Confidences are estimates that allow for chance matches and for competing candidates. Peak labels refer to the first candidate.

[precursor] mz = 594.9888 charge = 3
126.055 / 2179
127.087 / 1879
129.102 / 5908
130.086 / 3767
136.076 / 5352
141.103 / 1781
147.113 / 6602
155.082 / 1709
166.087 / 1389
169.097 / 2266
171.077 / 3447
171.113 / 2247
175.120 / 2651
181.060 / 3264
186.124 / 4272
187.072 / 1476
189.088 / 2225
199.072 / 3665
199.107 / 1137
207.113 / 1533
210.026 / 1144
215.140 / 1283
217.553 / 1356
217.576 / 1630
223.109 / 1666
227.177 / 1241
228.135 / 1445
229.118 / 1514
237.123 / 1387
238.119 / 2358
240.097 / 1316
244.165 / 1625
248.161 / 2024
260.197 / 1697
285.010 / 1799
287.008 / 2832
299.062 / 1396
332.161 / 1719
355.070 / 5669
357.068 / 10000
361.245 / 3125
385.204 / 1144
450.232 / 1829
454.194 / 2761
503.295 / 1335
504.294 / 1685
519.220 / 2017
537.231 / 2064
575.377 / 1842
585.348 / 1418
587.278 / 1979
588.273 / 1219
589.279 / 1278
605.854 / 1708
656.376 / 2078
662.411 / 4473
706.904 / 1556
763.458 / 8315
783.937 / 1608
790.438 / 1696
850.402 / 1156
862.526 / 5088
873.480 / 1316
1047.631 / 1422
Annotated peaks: 147.113: y1 +K | 260.197: y2 +I | 361.245: y3 +T | 575.377: y5 +TL | 662.411: y6 +S | 763.458: y7 +T | 862.526: y8 +V | 605.854: y10(2+) +YK(cam) | 656.376: y11(2+) +T | 706.904: y12(2+) +T | 783.937: y14(2+) +GP | 129.102: y1-H2O | 130.086: y1-NH3 | 199.072: b2-H2O | 454.194: b5-H2O | 189.088: a2 | 450.232: internal TYK(cam) | 136.076: Imm-Y
Proposed peptide: ESGPTTYK(cam)VTSTLTIK
Match confidence: 75%
Measured neutral mass: 1781.945 Da

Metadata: Sampled organism(s): Homo sapiens. Conditions of this sample: material: wound fluid; clinical group: fingertip amputation wound; treatment: silicone finger cap. The protein sample was treated with trypsin for digestion. The instrument in this experiment was Q Exactive HF.